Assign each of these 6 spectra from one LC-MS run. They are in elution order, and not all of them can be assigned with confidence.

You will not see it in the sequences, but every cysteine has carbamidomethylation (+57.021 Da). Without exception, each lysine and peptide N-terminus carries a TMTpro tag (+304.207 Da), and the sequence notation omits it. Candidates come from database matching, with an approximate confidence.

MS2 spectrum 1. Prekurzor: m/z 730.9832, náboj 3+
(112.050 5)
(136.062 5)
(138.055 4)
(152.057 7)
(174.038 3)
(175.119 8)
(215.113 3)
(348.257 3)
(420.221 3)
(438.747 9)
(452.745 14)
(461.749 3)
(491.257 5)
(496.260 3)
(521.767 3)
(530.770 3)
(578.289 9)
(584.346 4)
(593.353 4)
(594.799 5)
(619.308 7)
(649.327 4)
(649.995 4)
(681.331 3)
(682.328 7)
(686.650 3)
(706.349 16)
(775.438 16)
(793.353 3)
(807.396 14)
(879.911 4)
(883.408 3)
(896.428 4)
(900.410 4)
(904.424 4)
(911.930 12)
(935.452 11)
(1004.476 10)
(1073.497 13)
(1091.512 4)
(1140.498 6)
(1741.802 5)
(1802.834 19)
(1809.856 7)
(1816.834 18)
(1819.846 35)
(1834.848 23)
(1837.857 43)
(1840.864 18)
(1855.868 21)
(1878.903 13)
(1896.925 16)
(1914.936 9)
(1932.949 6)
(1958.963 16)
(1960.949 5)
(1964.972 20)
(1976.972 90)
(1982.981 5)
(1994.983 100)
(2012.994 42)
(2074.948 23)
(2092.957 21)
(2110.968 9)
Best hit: SRTGS(ph)ESS(ph)QTGASATSGR
Confidence in the match: 0.45
Alternatives: S(ph)RTGSESS(ph)QTGASATSGR, probability 0.35; SRT(ph)GSESS(ph)QTGASATSGR, probability 0.10
Localization is not certain.
Neutral mass: 2189.928 Da
What each peak is for the leading candidate: b5-H3PO4 (775.438), y8 (706.349), b6-H3PO4++ (452.745), y9 (807.396), y10 (935.452), y11-H3PO4 (1004.476), y6 (578.289), y1 (175.119), y5 (491.257), y12-H3PO4 (1091.512), y7 (649.327), y2-NH3 (215.113), b7-H3PO4++ (496.260), y4 (420.221)

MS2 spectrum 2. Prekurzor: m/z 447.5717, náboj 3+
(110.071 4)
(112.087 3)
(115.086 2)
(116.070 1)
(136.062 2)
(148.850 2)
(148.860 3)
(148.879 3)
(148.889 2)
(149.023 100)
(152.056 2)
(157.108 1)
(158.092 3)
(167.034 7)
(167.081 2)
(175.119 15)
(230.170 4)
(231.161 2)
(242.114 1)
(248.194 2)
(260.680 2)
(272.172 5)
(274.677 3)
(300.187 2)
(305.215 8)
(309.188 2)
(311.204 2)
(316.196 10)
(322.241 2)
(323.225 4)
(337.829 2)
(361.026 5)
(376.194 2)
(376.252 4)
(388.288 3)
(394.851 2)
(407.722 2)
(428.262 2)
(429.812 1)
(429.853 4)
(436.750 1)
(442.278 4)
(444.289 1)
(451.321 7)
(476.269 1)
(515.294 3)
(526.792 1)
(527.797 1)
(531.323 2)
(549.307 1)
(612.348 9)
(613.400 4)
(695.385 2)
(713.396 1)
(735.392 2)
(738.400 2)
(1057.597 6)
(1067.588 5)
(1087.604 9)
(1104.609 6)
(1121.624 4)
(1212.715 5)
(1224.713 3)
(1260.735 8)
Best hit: RST(ph)PSGPVR
Confidence in the match: 0.90
Alternatives: RS(ph)TPSGPVR, probability 0.10
Localization is not certain.
Neutral mass: 1339.693 Da; Residues the ladder does not order: G6-V8
What each peak is for the leading candidate: y1 (175.119), b3-H3PO4++ (316.196), y6 (612.348), tag ion (305.215), b2++ (274.677), Imm-R-NH3 (112.087), y1-NH3 (158.092), y5 (515.294), b1++ (231.161), y4 (428.262), y7-H3PO4 (695.385), b2-NH3 (531.323), b6-H3PO4++ (436.750), y1-H2O (157.108)

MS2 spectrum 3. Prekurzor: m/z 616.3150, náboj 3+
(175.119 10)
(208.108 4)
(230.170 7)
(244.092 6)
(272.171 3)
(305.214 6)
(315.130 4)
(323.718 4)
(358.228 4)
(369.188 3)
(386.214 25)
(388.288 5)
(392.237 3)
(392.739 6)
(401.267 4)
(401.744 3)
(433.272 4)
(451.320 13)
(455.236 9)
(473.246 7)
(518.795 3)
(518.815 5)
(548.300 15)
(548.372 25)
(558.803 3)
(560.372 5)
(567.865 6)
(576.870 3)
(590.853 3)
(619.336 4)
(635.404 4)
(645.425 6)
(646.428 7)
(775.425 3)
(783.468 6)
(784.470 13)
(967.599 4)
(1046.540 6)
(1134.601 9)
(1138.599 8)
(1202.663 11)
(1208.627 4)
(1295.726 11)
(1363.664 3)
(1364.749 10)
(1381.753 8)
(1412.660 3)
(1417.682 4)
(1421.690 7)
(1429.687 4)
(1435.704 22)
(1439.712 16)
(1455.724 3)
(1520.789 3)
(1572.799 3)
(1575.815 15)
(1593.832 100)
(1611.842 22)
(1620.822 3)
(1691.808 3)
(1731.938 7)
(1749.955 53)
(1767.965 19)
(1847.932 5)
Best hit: QDAAGKDS(ph)PNR
Confidence in the match: 0.90
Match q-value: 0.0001; Neutral mass: 1845.923 Da; Residues the ladder does not order: A4-S8, P9-N10
What each peak is: y3 (386.214), b2 (548.300), y1 (175.119), y4-H3PO4 (455.236), tag ion (305.214), b1 (433.272), b3 (619.336), y3-NH3 (369.188)

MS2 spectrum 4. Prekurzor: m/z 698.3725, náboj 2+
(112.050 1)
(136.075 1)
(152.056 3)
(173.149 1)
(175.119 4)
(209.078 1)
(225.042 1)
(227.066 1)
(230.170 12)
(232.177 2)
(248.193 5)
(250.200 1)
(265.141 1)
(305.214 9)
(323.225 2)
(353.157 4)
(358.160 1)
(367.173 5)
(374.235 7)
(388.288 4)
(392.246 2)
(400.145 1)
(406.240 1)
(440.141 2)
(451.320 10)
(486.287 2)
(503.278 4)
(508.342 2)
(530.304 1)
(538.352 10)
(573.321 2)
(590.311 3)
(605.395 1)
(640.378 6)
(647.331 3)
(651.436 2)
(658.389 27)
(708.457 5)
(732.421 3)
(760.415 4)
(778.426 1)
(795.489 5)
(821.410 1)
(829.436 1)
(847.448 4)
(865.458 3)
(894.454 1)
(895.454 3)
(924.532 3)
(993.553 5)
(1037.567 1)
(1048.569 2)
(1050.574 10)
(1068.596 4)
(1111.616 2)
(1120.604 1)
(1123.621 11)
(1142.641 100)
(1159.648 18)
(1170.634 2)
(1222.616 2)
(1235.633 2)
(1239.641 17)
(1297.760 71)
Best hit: S(ph)ESGLSK
Confidence in the match: 0.90
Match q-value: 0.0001; Neutral mass: 1394.730 Da; Residues the ladder does not order: none
What each peak is: y2 (538.352), y1 (451.320), tag ion (305.214), y5 (795.489), y4 (708.457), b6-H3PO4 (847.448), b5-H3PO4 (760.415), b2-H3PO4 (503.278), b4-H3PO4 (647.331), b3-H3PO4 (590.311), y6 (924.532), y3 (651.436)

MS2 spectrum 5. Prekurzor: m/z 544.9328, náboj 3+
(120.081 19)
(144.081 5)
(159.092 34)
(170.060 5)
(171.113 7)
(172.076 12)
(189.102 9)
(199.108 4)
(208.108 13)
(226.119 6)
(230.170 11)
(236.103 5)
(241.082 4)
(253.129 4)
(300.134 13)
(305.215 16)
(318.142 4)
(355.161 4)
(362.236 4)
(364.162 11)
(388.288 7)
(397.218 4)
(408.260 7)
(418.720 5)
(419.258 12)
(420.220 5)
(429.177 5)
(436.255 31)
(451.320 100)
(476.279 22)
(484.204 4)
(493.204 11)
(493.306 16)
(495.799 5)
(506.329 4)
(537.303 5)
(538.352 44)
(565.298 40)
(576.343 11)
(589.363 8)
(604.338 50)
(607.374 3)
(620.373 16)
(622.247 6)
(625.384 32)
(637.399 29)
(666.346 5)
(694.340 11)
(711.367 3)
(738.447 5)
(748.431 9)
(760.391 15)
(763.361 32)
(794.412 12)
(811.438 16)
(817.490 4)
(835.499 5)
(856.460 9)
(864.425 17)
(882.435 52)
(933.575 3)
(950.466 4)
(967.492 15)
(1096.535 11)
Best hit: MEES(ph)FSSK
Confidence in the match: 0.99
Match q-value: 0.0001; Neutral mass: 1631.777 Da; Residues the ladder does not order: S4-F5
What each peak is: y1 (451.320), y2 (538.352), b2 (565.298), b4-H3PO4 (763.361), y3 (625.384), b1 (436.255), Imm-F (120.081), tag ion (305.215), b3 (694.340), a1 (408.260), a2 (537.303), a3 (666.346), y3-H2O (607.374)

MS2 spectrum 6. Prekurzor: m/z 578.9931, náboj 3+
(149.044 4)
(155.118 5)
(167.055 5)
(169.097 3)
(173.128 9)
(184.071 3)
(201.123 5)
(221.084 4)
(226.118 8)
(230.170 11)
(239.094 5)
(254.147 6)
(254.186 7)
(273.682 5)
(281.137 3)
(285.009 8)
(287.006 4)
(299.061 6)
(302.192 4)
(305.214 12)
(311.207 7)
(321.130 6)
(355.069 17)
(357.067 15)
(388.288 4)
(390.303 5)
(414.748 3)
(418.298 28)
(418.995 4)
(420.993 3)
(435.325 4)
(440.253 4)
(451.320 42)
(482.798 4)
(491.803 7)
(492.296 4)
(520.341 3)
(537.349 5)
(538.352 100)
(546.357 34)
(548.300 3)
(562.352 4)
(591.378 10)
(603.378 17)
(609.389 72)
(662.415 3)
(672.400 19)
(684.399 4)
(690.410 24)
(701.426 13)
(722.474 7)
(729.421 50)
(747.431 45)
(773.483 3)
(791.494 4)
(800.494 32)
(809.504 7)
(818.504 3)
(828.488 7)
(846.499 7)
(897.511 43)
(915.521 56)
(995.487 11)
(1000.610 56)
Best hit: LQGSGVS(ph)LASK
Confidence in the match: 0.95
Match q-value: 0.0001; Neutral mass: 1733.957 Da; Residues the ladder does not order: none
What each peak is: y2 (538.352), y3 (609.389), b7-H3PO4 (915.521), b5-H2O (729.421), b5 (747.431), y1 (451.320), b2 (546.357), b1 (418.298), b4 (690.410), b4-H2O (672.400), b3 (603.378), tag ion (305.214), b7-H2O (995.487), y3-H2O (591.378), b6 (846.499), y4 (722.474), b6-H2O (828.488), a1 (390.303), y5-H3PO4 (791.494), a6 (818.504), a4 (662.415), y2-H2O (520.341)

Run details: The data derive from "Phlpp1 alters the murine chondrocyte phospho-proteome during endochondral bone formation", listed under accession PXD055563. The sample originates from Mus musculus. Recorded for this sample: material: chondrocytes; extract: phosphopeptide enriched (Fe-NTA); fraction: 05. The protease used was trypsin. The instrument used was Orbitrap Fusion Lumos.